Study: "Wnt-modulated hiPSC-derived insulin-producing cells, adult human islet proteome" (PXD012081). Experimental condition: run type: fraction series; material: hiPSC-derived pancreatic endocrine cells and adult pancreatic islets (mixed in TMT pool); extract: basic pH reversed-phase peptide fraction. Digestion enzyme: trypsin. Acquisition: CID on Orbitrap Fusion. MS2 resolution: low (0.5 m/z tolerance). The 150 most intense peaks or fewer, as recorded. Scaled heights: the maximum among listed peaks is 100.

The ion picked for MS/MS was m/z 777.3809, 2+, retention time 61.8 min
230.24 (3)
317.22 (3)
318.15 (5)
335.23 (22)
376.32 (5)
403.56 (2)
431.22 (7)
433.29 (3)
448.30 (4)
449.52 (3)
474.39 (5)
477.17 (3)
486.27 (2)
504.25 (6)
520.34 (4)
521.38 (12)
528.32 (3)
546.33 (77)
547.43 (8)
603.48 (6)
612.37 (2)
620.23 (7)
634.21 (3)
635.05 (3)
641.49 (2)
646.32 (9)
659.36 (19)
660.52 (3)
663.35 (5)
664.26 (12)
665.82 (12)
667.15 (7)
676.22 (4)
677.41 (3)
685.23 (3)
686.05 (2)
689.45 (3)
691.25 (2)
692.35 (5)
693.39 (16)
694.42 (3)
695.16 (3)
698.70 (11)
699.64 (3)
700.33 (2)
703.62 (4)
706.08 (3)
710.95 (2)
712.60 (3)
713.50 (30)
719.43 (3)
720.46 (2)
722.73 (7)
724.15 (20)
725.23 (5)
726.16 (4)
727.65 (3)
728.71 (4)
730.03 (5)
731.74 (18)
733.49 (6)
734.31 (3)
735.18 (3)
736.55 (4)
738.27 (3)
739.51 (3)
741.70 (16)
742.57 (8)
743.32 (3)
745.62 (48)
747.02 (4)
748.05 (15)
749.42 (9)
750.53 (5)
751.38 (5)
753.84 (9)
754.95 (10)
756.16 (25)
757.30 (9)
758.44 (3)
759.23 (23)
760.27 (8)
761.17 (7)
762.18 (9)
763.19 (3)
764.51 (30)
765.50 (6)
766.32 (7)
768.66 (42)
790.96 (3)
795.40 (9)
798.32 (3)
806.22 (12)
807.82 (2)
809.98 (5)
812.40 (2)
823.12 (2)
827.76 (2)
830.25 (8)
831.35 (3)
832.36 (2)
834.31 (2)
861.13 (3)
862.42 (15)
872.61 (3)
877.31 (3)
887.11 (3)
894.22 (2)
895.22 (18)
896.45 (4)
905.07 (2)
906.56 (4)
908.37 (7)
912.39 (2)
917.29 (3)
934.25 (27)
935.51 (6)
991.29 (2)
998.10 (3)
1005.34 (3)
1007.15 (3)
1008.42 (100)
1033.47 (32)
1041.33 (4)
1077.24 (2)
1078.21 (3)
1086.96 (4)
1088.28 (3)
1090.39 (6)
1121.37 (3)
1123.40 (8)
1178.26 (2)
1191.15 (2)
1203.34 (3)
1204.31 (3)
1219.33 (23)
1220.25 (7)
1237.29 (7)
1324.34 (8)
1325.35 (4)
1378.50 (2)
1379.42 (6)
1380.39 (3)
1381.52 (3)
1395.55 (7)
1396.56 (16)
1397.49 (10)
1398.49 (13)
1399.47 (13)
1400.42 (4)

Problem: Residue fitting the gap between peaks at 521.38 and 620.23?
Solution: Between the peaks lies a gap of 98.85, matching valine (V), for which the residue mass is 99.07.

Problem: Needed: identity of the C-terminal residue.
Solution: Arginine, symbol R.

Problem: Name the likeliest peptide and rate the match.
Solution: (+229.16)-SNDIFQVGEC(+57.02)R - near certain

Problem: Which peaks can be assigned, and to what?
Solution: [(1008.42, "y8"), (546.33, "b3"), (768.66, "precursor-H2O++"), (1033.47, "b7"), (934.25, "b6"), (1219.33, "b9 or y10-H2O"), (335.23, "y2"), (659.36, "b4"), (895.22, "y7"), (748.05, "y6"), (521.38, "y4"), (806.22, "b5"), (1123.40, "y9"), (547.43, "b3 isotope"), (620.23, "y5"), (431.22, "b2"), (660.52, "b4 isotope"), (877.31, "y7-H2O"), (317.22, "b1")]

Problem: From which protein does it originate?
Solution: Serine/threonine-protein kinase MRCK gamma (CDC42BPG, Q6DT37), residues 1121 to 1131.

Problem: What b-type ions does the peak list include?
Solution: b1, b2, b3, b4, b5, b6 and b7.

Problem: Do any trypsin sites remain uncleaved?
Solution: The peptide contains none.

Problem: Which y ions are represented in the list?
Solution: y2, y4, y5, y6, y7, y8 and y9.